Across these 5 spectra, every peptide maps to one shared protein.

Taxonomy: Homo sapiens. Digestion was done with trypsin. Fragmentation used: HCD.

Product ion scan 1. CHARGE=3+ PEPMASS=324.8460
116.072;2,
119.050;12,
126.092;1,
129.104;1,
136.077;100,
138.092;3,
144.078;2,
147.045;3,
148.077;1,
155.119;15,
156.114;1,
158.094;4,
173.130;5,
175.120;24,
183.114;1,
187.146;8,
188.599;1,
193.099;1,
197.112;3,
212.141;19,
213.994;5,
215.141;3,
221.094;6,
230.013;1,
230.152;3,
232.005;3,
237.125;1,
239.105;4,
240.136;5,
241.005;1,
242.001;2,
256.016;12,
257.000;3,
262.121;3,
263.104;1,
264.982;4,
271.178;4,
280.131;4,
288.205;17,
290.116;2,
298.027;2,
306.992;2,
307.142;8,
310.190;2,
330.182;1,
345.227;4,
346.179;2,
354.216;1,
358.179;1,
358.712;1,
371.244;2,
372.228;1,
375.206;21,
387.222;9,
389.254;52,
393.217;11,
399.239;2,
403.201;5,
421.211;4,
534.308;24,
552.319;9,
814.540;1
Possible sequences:
  YGSIYTLR - 0.99
Ion assignments: 136.077 imm(Y) | 158.094 y(1)-NH3 | 175.120 y(1) | 187.146 int TL-CO | 193.099 a(2) | 215.141 int TL | 221.094 b(2) | 271.178 y(2)-NH3 | 280.131 a(3) | 288.205 y(2) | 290.116 b(3)-H2O | 371.244 y(3)-H2O | 372.228 y(3)-NH3 | 389.254 y(3) | 393.217 a(4) | 403.201 b(4)-H2O | 421.211 b(4) | 534.308 y(4)-H2O | 552.319 y(4)

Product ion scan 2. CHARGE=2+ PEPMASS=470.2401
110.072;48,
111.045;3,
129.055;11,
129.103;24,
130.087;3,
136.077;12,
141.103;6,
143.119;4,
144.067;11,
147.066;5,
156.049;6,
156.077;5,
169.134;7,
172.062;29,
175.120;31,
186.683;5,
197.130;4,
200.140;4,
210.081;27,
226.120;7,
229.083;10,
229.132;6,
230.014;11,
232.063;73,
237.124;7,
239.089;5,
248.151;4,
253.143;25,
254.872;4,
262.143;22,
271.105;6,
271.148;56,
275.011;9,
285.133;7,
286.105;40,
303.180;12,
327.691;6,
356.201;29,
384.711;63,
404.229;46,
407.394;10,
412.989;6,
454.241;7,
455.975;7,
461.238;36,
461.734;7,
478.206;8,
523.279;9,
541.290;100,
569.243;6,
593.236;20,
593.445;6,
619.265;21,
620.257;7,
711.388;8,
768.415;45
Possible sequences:
  [Acetyl]-EGGIHTQR - 0.99
Ion assignments: 110.072 imm(H) | 144.067 a(1) | 172.062 b(1) | 175.120 y(1) | 229.083 b(2) | 262.143 y(4)-H2O++ | 271.148 y(4)++ | 286.105 b(3) | 303.180 y(2) | 327.691 y(5)++ | 356.201 y(6)++ | 384.711 y(7)++ | 404.229 y(3) | 461.238 precursor-H2O++ | 523.279 y(4)-H2O | 541.290 y(4) | 711.388 y(6) | 768.415 y(7)

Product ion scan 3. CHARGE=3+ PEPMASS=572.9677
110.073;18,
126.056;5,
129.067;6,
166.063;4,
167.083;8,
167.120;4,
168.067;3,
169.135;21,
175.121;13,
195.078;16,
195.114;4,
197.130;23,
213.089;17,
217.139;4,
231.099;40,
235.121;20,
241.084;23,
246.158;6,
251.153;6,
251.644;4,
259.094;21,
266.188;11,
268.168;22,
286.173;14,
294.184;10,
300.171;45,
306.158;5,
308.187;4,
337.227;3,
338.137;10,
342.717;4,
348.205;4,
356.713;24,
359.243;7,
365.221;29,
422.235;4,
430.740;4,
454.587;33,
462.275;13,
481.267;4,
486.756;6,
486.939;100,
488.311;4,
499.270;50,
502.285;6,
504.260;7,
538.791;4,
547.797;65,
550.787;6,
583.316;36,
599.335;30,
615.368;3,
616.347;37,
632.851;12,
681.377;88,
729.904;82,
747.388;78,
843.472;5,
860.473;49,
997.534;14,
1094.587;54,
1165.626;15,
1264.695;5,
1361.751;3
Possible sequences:
  EEPPVAPHLMEQLAR - 0.99
Ion assignments: 110.073 imm(H) | 167.120 int PP-CO | 169.135 int PV-CO | 175.121 y(1) | 195.114 int PP | 197.130 int PV | 231.099 a(2) | 235.121 int PH | 241.084 b(2)-H2O | 246.158 y(2) | 251.153 int HL | 259.094 b(2) | 268.168 int PVA | 294.184 int PPV | 306.158 int APH | 338.137 b(3)-H2O | 348.205 int PHL | 359.243 y(3) | 365.221 int PPVA | 430.740 y(7)++ | 454.587 y(12)+++ | 462.275 int PPVAP | 486.939 y(13)+++ | 499.270 y(8)++ | 502.285 int PVAPH | 538.791 y(9)-H2O++ | 547.797 y(9)++ | 583.316 y(10)++ | 599.335 int PPVAPH | 615.368 int PVAPHL | 616.347 y(5) | 632.851 y(11)++ | 681.377 y(12)++ | 729.904 y(13)++ | 747.388 y(6) | 860.473 y(7) | 997.534 y(8) | 1094.587 y(9) | 1165.626 y(10) | 1264.695 y(11) | 1361.751 y(12)

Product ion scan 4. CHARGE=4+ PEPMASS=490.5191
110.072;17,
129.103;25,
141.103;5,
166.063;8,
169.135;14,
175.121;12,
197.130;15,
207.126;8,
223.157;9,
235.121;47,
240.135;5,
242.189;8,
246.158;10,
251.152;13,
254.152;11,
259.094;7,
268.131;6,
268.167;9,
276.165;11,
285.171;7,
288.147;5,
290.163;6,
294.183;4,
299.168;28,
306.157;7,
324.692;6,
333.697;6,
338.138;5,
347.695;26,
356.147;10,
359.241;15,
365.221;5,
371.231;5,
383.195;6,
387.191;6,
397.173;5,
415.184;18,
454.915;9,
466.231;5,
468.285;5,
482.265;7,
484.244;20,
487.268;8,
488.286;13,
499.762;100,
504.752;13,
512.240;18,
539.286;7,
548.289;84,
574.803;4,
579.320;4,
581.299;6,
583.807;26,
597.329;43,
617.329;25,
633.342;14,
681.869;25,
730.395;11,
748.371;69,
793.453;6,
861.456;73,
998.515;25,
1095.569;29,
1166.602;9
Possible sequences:
  IKEEPPVAPHLMEQ[Deamidated]LAR - 0.99
Ion assignments: 110.072 imm(H) | 169.135 int PV-CO | 175.121 y(1) | 197.130 int PV | 207.126 int PH-CO | 223.157 int HL-CO | 235.121 int PH | 242.189 b(2) | 246.158 y(2) | 251.152 int HL | 259.094 int EE | 268.167 int PVA | 290.163 b(5)-H2O++ | 294.183 int PPV | 299.168 b(5)++ | 306.157 int APH | 338.138 int EEP-H2O | 347.695 b(6)++ | 356.147 int EEP | 359.241 y(3) | 365.221 int PPVA | 371.231 b(3) | 387.191 int KEE | 454.915 y(12)+++ | 482.265 b(4)-H2O | 484.244 int KEEP | 487.268 y(13)+++ | 488.286 y(4) | 499.762 y(8)++ | 539.286 y(9)-H2O++ | 548.289 y(9)++ | 574.803 y(10)-H2O++ | 579.320 b(5)-H2O | 583.807 y(10)++ | 597.329 b(5) | 617.329 y(5) | 633.342 y(11)++ | 681.869 y(12)++ | 730.395 y(13)++ | 748.371 y(6) | 793.453 b(7) | 861.456 y(7) | 998.515 y(8) | 1095.569 y(9) | 1166.602 y(10)

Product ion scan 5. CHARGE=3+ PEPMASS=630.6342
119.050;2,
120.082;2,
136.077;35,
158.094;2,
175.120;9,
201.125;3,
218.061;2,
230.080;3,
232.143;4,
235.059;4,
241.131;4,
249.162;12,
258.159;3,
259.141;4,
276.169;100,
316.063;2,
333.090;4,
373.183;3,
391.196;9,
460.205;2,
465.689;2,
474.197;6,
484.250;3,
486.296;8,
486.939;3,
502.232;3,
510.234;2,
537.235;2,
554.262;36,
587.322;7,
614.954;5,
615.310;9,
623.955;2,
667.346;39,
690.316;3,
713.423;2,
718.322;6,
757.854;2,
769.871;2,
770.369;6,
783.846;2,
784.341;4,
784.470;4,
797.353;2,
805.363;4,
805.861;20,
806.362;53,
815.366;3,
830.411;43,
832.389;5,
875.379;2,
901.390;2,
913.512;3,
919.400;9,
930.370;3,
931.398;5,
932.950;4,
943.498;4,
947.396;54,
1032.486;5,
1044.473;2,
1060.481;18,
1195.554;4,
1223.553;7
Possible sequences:
  ARDTIC[Carbamidomethyl]N[Deamidated]DLYIYDTR - 0.99
Ion assignments: 136.077 imm(Y) | 158.094 y(1)-NH3 | 175.120 y(1) | 258.159 y(2)-H2O | 259.141 y(2)-NH3 | 276.169 y(2) | 373.183 y(3)-H2O | 391.196 y(3) | 465.689 b(8)-NH3++ | 474.197 b(8)++ | 537.235 y(4)-NH3 | 554.262 y(4) | 667.346 y(5) | 830.411 y(6) | 919.400 a(8) | 930.370 b(8)-NH3 | 943.498 y(7) | 947.396 b(8) | 1032.486 a(9) | 1060.481 b(9) | 1195.554 a(10) | 1223.553 b(10)

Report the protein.
Kelch domain-containing protein 9 (KLHDC9, Q8NEP7).

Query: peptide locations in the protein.
EGGIHTQR (151-158), YGSIYTLR (160-167), IKEEPPVAPHLMEQLAR (228-244), EEPPVAPHLMEQLAR (230-244), ARDTICNDLYIYDTR (282-296).

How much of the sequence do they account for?
Coverage by residue: 48 of 349 (14%).